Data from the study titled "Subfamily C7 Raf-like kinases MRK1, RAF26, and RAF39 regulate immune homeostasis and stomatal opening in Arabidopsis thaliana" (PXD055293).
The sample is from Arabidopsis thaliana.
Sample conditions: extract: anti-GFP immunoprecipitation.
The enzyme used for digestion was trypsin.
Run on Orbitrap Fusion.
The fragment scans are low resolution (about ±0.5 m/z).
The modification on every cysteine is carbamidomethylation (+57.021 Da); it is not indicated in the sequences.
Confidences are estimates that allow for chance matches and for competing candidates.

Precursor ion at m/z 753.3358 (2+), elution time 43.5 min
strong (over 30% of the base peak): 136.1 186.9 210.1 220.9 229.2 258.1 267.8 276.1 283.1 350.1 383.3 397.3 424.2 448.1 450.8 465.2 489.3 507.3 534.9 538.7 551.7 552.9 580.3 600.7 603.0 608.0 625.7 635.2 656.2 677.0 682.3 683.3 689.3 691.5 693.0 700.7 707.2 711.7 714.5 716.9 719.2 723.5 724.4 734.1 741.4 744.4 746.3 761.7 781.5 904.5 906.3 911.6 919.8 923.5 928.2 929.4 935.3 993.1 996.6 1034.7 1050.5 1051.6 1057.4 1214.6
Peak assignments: y5 at 682.3, y6 +V at 781.5, y8 +EF at 1057.4, b2 +ID at 229.2, parent-H2O^2+ at 744.4, imm Y at 136.1, y5 isotope at 683.3
Call: IDYGEFVEMM(+15.99)QK, tentative; else IDYGEFVEM(+15.99)MQK, tentative
Positional isomers that this scan does not fully resolve.